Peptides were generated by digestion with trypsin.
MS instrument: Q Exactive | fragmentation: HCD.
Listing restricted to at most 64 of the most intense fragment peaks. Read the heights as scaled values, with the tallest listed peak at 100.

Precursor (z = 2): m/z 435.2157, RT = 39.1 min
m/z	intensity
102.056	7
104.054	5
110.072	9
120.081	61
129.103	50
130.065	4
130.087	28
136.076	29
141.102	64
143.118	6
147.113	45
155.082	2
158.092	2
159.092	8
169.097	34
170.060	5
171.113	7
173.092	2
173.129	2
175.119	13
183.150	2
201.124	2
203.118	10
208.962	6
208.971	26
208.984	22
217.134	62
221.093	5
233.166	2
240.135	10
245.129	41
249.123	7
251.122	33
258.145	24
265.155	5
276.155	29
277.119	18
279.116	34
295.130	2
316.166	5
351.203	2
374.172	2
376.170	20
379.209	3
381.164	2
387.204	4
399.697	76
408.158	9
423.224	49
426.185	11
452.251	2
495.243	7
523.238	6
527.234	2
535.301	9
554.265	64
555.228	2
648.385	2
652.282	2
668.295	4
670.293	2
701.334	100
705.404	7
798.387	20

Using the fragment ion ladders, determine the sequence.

Since the precursor at m/z 435.2157 has charge 2+, its neutral mass is 868.417 Da.

From the C-terminus, the y series, with water plus one proton (19.018) as its origin:
y1 147.113: +128.095 = K
y2 276.155: +129.042 = E
y3 423.224: +147.069 = F
y4 554.265: +131.041 = M
y5 701.334: +147.069 = F
y6 798.387: +97.053 = P
MH+ minus the last y ion: 71.04 = A

b-ion ladder, read starting at the N-terminus, from a single proton (1.007):
b2 169.097: +168.090 = possibly A + P (order not shown)
b3 316.166: +147.069 = F

Spectrum assigned to APFMFEK (calc. 868.415 Da).

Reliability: very high
Ions assigned: 102.056 immonium E, 104.054 immonium M, 120.081 immonium F, 129.103 y1-H2O, 130.087 y1-NH3, 141.102 a2, 147.113 y1, 169.097 b2, 217.134 internal-PF-CO, 245.129 internal-PF, 249.123 internal-FE-CO, 251.122 internal-FM-CO, 258.145 y2-H2O, 276.155 y2, 277.119 internal-FE, 279.116 internal-FM, 316.166 b3, 376.170 internal-PFM, 399.697 y6++, 408.158 internal-MFE, 423.224 y3, 426.185 internal-FMF, 523.238 internal-PFMF, 554.265 y4, 555.228 internal-FMFE, 652.282 internal-PFMFE, 701.334 y5, 798.387 y6